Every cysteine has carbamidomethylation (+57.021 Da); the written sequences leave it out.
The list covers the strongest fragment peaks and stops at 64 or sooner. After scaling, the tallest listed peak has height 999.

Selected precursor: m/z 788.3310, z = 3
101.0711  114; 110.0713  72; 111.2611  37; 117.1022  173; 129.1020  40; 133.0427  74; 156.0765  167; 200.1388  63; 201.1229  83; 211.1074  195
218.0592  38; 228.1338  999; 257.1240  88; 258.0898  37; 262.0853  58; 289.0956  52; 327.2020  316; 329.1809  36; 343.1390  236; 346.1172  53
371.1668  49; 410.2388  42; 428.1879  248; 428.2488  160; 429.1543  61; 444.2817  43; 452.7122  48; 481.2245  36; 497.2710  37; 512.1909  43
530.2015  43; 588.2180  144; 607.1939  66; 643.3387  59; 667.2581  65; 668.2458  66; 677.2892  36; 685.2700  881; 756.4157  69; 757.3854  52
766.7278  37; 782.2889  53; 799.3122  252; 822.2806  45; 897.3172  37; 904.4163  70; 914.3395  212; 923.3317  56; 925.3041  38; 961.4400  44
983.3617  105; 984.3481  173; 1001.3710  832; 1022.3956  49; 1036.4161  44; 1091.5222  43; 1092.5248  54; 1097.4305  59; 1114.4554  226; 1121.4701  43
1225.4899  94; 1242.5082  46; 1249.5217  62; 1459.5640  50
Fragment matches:
101.0711,imm. Q
110.0713,imm. H
133.0427,imm. C(cam)
156.0765,y1
200.1388,a2
201.1229,internal VT
211.1074,b2-NH3
218.0592,internal GC
228.1338,b2
257.1240,y2
258.0898,internal PC
262.0853,internal NM[Oxidation]
289.0956,internal CQ
327.2020,b3
329.1809,internal QVT
343.1390,y6++
346.1172,internal GCQ
371.1668,y3
410.2388,b4-H2O
428.1879,y4
428.2488,b4
429.1543,internal NPCG
497.2710,b5-H2O
530.2015,internal PCGNT
588.2180,y5
643.3387,b6
667.2581,y6-H2O
668.2458,y6-NH3
685.2700,y6
757.3854,b7
782.2889,y7-NH3
799.3122,y7
897.3172,y8-NH3
904.4163,b8
914.3395,y8
961.4400,b9
983.3617,y9-H2O
984.3481,y9-NH3
1001.3710,y9
1097.4305,y10-NH3
1114.4554,y10
1121.4701,b10
1225.4899,y11-NH3
1242.5082,y11
1249.5217,b11
1459.5640,y13
First choice: VQVTSQNM[Oxidation]GCQISDNPCGNTH
Probability: 99%
Mods: oxidation on M8
Molecular formula: C91H147N31O37S3
Error: -1.0 ppm
Share of listed intensity explained: 88%
Bonds covered: 18 of 20
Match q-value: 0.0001
Source protein: Beta-sarcoglycan (SGCB, Q16585)
Position in protein: 298-318
Species: Homo sapiens
Order not shown by the fragments: V1-Q2, S5-Q6

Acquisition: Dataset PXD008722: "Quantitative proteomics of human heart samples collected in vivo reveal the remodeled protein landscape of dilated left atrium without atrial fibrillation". The sample derives from Homo sapiens. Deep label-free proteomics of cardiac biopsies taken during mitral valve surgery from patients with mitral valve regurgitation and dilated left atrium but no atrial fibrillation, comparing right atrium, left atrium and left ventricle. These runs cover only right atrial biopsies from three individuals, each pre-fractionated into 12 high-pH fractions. Sample conditions: material: right atrium biopsy; clinical group: mitral valve regurgitation; fraction: 2. Protease used: trypsin. The peptide ions were fragmented by HCD; the mass spectrometer was Q Exactive.